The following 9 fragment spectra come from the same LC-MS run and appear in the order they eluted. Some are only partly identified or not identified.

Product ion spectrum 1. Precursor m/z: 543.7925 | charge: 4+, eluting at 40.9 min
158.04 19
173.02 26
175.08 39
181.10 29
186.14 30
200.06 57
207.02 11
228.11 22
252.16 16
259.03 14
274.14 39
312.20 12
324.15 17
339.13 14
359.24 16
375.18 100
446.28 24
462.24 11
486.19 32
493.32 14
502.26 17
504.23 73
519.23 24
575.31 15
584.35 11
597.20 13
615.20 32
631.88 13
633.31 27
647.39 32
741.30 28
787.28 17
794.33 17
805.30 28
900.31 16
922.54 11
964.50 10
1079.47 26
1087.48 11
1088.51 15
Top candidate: (+57.02)-NLKPIKPMQFLGDEETVR
Conf.: 25%
Lower-ranked matches: NLKPIKPM(+57.02)QFLGDEETVR (prob. 10%)
These differ only in where the modification sits.
Annotated peaks, taking the likeliest candidate:
158.04 19 y1-17
173.02 26 ?
175.08 39 y1
181.10 29 ?
186.14 30 ?
200.06 57 ?
207.02 11 b3(2+)
228.11 22 ?
252.16 16 ?
259.03 14 ?
274.14 39 y2
312.20 12 b5(2+)
324.15 17 ?
339.13 14 ?
359.24 16 ?
375.18 100 y3
446.28 24 ?
462.24 11 ?
486.19 32 y4-18
493.32 14 b4-17
502.26 17 ?
504.23 73 y4
519.23 24 ?
575.31 15 ?
584.35 11 ?
597.20 13 y10(2+)
615.20 32 ?
631.88 13 ?
633.31 27 y5
647.39 32 ?
741.30 28 ?
787.28 17 y7-18
794.33 17 ?
805.30 28 y7
900.31 16 y8-18
922.54 11 ?
964.50 10 ?
1079.47 26 ?
1087.48 11 ?
1088.51 15 ?

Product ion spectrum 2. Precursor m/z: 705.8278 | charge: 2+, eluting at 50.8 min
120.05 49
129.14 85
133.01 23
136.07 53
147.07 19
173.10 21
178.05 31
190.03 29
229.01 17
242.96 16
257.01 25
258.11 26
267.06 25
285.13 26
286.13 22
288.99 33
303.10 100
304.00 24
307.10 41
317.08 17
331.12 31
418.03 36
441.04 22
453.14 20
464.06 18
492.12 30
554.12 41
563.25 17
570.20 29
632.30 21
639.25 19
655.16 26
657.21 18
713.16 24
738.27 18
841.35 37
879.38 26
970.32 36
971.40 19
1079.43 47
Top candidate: (+43.01)-IFHESVYGQC(+57.02)K
Conf.: 85%
Modifications: carbamylation on the N-terminus and carbamidomethylation on C10
Bond coverage: 8 of 10
Annotated peaks:
120.05 49 imm. F
129.14 85 a1 or y1-18
133.01 23 ?
136.07 53 imm. Y
147.07 19 y1
173.10 21 ?
178.05 31 ?
190.03 29 ?
229.01 17 ?
242.96 16 ?
257.01 25 ?
258.11 26 ?
267.06 25 ?
285.13 26 ?
286.13 22 ?
288.99 33 y2-18
303.10 100 ?
304.00 24 ?
307.10 41 y2
317.08 17 ?
331.12 31 ?
418.03 36 y3-17
441.04 22 b3
453.14 20 ?
464.06 18 ?
492.12 30 y4
554.12 41 y9(2+)
563.25 17 ?
570.20 29 b4
632.30 21 ?
639.25 19 b5-18
655.16 26 y5
657.21 18 b5
713.16 24 ?
738.27 18 b6-18
841.35 37 y7
879.38 26 ?
970.32 36 y8
971.40 19 y8 M+1
1079.43 47 ?

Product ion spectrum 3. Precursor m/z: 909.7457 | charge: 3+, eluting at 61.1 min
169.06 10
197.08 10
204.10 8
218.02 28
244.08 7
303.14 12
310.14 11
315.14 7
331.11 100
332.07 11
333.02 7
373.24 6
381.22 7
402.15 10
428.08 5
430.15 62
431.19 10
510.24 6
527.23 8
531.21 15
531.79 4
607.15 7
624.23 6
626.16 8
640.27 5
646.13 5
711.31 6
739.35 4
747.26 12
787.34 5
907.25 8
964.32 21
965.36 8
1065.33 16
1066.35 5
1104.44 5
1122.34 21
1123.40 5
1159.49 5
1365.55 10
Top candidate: C(+57.02)GLVPVLAEN(+0.98)YETEGTDC(+57.02)KDTPEK as its M+1 isotope
Conf.: 90%
Modifications: carbamidomethylation on C1, deamidation on N10 and carbamidomethylation on C18
Bond coverage: 8 of 23
Annotated peaks:
169.06 10 ?
197.08 10 ?
204.10 8 ?
218.02 28 b2
244.08 7 ?
303.14 12 a3
310.14 11 ?
315.14 7 ?
331.11 100 b3
332.07 11 ?
333.02 7 ?
373.24 6 y3
381.22 7 ?
402.15 10 a4
428.08 5 ?
430.15 62 b4
431.19 10 b4 M+1
510.24 6 b5-17
527.23 8 b5
531.21 15 ?
531.79 4 ?
607.15 7 ?
624.23 6 ?
626.16 8 b6
640.27 5 y11(2+)
646.13 5 ?
711.31 6 a7
739.35 4 b7
747.26 12 ?
787.34 5 ?
907.25 8 ?
964.32 21 ?
965.36 8 ?
1065.33 16 ?
1066.35 5 ?
1104.44 5 ?
1122.34 21 ?
1123.40 5 ?
1159.49 5 ?
1365.55 10 ?

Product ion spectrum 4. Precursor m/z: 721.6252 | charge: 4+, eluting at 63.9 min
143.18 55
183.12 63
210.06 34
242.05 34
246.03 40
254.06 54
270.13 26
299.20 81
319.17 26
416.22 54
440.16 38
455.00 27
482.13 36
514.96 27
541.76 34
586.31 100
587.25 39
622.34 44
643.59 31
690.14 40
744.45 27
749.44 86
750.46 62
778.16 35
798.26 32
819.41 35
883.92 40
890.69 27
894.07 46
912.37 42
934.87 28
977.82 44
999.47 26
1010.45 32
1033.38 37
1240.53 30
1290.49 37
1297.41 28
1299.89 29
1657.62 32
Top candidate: (+57.02)-LKPIAAEVYEHTEGSTTSYYAVAVVK
Conf.: 20%
Lower-ranked matches: LK(+57.02)PIAAEVYEHTEGSTTSYYAVAVVK (prob. 10%)
These differ only in where the modification sits.
Annotated peaks, taking the likeliest candidate:
143.18 55 a1
183.12 63 ?
210.06 34 ?
242.05 34 ?
246.03 40 y2
254.06 54 ?
270.13 26 ?
299.20 81 b2
319.17 26 ?
416.22 54 y4
440.16 38 b8(2+)
455.00 27 ?
482.13 36 ?
514.96 27 y5
541.76 34 ?
586.31 100 y6
587.25 39 y6 M+1
622.34 44 ?
643.59 31 ?
690.14 40 ?
744.45 27 ?
749.44 86 y7
750.46 62 ?
778.16 35 ?
798.26 32 b14(2+)
819.41 35 ?
883.92 40 ?
890.69 27 ?
894.07 46 ?
912.37 42 y8
934.87 28 b17-17(2+)
977.82 44 ?
999.47 26 y9
1010.45 32 ?
1033.38 37 ?
1240.53 30 ?
1290.49 37 ?
1297.41 28 ?
1299.89 29 ?
1657.62 32 ?

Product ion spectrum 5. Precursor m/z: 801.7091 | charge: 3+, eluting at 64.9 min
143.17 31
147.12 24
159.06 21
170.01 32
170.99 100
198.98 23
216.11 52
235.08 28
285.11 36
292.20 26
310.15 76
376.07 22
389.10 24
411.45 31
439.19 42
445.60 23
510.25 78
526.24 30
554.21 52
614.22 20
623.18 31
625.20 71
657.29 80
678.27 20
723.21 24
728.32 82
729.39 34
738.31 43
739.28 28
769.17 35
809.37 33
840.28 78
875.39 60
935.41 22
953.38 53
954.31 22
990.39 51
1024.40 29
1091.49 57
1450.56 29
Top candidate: (+57.02)-GTSVDDHALASSNTDFAFSLYK
Conf.: 65%
Annotated peaks:
143.17 31 ?
147.12 24 y1
159.06 21 ?
170.01 32 ?
170.99 100 ?
198.98 23 b2-17
216.11 52 b2
235.08 28 ?
285.11 36 b3-18
292.20 26 y2-18
310.15 76 y2
376.07 22 b7-18(2+)
389.10 24 ?
411.45 31 ?
439.19 42 ?
445.60 23 ?
510.25 78 y4
526.24 30 ?
554.21 52 ?
614.22 20 b6-18
623.18 31 ?
625.20 71 ?
657.29 80 y5
678.27 20 ?
723.21 24 ?
728.32 82 y6
729.39 34 y6 M+1
738.31 43 ?
739.28 28 ?
769.17 35 b7
809.37 33 ?
840.28 78 b8
875.39 60 y7
935.41 22 ?
953.38 53 b9
954.31 22 b9 M+1
990.39 51 y8
1024.40 29 b10
1091.49 57 y9
1450.56 29 y13

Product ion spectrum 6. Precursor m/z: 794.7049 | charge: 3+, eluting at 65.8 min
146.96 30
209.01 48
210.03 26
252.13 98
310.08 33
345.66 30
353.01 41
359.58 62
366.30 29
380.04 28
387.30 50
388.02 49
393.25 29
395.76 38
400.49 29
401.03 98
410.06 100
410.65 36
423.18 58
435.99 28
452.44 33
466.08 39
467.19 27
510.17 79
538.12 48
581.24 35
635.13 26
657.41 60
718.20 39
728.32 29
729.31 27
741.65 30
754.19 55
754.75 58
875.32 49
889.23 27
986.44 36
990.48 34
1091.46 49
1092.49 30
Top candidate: (+43.01)-AHVDDHTLASSNTDFAFSLYK
Conf.: 85%
Modifications: carbamylation on the N-terminus
Bond coverage: 15 of 20
Annotated peaks:
146.96 30 y1
209.01 48 ?
210.03 26 ?
252.13 98 b2
310.08 33 y2
345.66 30 ?
353.01 41 ?
359.58 62 b6(2+)
366.30 29 ?
380.04 28 ?
387.30 50 ?
388.02 49 ?
393.25 29 b11(3+)
395.76 38 ?
400.49 29 ?
401.03 98 ?
410.06 100 b7(2+)
410.65 36 ?
423.18 58 y3
435.99 28 ?
452.44 33 ?
466.08 39 b4
467.19 27 ?
510.17 79 y4
538.12 48 ?
581.24 35 b5
635.13 26 ?
657.41 60 y5
718.20 39 b6
728.32 29 y6
729.31 27 ?
741.65 30 ?
754.19 55 ?
754.75 58 b14(2+)
875.32 49 y7
889.23 27 ?
986.44 36 ?
990.48 34 y8
1091.46 49 y9
1092.49 30 y9 M+1

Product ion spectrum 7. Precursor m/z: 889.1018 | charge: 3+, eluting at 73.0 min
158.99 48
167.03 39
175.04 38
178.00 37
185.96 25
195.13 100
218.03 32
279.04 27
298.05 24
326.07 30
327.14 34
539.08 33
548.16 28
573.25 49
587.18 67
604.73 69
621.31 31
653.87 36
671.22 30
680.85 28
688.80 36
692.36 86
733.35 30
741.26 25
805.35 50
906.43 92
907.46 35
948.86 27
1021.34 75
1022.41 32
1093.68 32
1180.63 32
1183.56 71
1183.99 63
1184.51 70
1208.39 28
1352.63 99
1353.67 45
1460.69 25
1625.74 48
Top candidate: GHGIYLGM(+57.02)PGC(+57.02)LPAYDTLAGEFIR
Conf.: 65%
Annotated peaks:
158.99 48 ?
167.03 39 a2
175.04 38 y1
178.00 37 ?
185.96 25 ?
195.13 100 b2
218.03 32 y3(2+)
279.04 27 ?
298.05 24 ?
326.07 30 ?
327.14 34 ?
539.08 33 ?
548.16 28 ?
573.25 49 ?
587.18 67 ?
604.73 69 ?
621.31 31 y5
653.87 36 ?
671.22 30 ?
680.85 28 ?
688.80 36 ?
692.36 86 y6
733.35 30 y13(2+)
741.26 25 b14(2+)
805.35 50 y7
906.43 92 y8
907.46 35 y8 M+1
948.86 27 ?
1021.34 75 y9
1022.41 32 y9 M+1
1093.68 32 ?
1180.63 32 b22-18(2+)
1183.56 71 ?
1183.99 63 ?
1184.51 70 y10
1208.39 28 ?
1352.63 99 y12
1353.67 45 y12 M+1
1460.69 25 ?
1625.74 48 y14

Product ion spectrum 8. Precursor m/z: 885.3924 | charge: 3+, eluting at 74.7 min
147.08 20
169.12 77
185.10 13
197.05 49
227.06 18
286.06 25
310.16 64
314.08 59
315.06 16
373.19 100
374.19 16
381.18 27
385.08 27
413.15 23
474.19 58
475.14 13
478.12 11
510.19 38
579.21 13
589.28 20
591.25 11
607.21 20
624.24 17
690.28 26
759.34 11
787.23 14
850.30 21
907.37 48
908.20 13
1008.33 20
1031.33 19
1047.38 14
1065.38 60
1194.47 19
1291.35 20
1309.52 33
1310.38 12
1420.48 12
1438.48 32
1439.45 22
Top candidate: C(+57.02)GLVPVLAENYEN(+0.98)EGTGC(+57.02)TDTPEK
Conf.: 90%
Lower-ranked matches: C(+57.02)GLVPVLAEN(+0.98)YENEGTGC(+57.02)TDTPEK (prob. 5%)
These differ only in where the modification sits.
Modifications: carbamidomethylation on C1, deamidation on N13 and carbamidomethylation on C18
Bond coverage: 12 of 23
Annotated peaks, taking the likeliest candidate:
147.08 20 y1
169.12 77 ?
185.10 13 ?
197.05 49 ?
227.06 18 ?
286.06 25 ?
310.16 64 ?
314.08 59 ?
315.06 16 ?
373.19 100 y3
374.19 16 y3 M+1
381.18 27 ?
385.08 27 ?
413.15 23 b4-17
474.19 58 y4
475.14 13 y4 M+1
478.12 11 ?
510.19 38 ?
579.21 13 ?
589.28 20 y5
591.25 11 ?
607.21 20 ?
624.24 17 ?
690.28 26 y6
759.34 11 ?
787.23 14 ?
850.30 21 y7
907.37 48 y8
908.20 13 y8 M+1
1008.33 20 y9
1031.33 19 ?
1047.38 14 y10-18
1065.38 60 y10
1194.47 19 y11
1291.35 20 ?
1309.52 33 y12
1310.38 12 y12 M+1
1420.48 12 y13-18
1438.48 32 y13
1439.45 22 y13 M+1

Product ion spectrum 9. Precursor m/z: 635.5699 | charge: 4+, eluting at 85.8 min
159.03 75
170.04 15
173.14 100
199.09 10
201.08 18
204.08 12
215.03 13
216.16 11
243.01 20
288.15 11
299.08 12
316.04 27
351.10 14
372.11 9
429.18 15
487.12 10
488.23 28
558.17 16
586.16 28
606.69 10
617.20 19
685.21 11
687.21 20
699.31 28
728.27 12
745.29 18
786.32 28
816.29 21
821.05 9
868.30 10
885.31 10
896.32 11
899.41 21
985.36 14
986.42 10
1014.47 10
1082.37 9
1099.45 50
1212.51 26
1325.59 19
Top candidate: no peptide assigned

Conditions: Protease for the digest: trypsin. Fragment ions were generated by HCD. Fragments were measured at unit resolution, so match them within 0.5 m/z.